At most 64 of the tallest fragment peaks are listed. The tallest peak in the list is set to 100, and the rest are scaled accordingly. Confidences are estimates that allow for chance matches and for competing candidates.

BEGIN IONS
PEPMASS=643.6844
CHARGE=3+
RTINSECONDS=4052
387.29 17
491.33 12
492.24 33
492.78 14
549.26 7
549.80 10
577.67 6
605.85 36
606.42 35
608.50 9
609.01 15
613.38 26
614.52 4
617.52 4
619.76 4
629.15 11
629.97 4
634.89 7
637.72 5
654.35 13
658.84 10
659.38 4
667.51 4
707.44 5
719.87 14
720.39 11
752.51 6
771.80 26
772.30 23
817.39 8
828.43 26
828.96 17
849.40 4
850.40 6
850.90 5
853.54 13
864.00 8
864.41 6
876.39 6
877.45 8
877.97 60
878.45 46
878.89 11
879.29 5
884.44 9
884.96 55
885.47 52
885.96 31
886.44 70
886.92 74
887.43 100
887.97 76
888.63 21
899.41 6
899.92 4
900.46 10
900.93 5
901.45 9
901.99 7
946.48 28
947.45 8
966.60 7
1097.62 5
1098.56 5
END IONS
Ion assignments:
y3 +LVR: 387.29
y5 +PE: 613.38
y8^2+ +LTR: 492.24
y11^2+ +YYE: 719.87
b2 +[TMTpro]-GE: 491.33
b3 +Y: 654.35
b4 +Y: 817.39
b5 +E: 946.48
b8^2+ +LTR: 658.84
b9^2+ +P: 707.44
b10^2+ +E: 771.80
b11^2+ +L: 828.43
b12^2+ +V: 877.97
y7-NH3: 853.54
y8-NH3: 966.60
y5 iso1: 614.52
b5 iso1: 947.45
Peptide: [TMTpro]-GEYYELTRPELVR
Reliability: secure
Competing matches: none in contention
Elemental formula: C81[13C]7H138N20[15N]2O26
Monoisotopic mass: 1928.0328 Da
Source protein: L-2-hydroxyglutarate oxidase (KY5_3857, A0A291QBP2)
Protein's organism: Streptomyces formicae
Observed mass: 1928.031 Da

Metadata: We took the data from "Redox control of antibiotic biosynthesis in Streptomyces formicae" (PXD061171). Origin (species): Streptomyces formicae. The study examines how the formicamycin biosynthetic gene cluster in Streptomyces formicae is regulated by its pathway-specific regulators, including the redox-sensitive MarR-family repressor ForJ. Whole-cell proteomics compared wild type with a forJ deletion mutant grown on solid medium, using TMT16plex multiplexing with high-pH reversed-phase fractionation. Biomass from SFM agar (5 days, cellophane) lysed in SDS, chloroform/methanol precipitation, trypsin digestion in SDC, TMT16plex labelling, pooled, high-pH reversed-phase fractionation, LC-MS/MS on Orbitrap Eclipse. Sample details: material: whole-cell biomass; medium: SFM agar; time: 5 days growth. Digestion was done with trypsin. The mass spectrometer used was Orbitrap Eclipse, with CID as the fragmentation method. Fragments were measured at unit resolution, so match them within 0.5 m/z.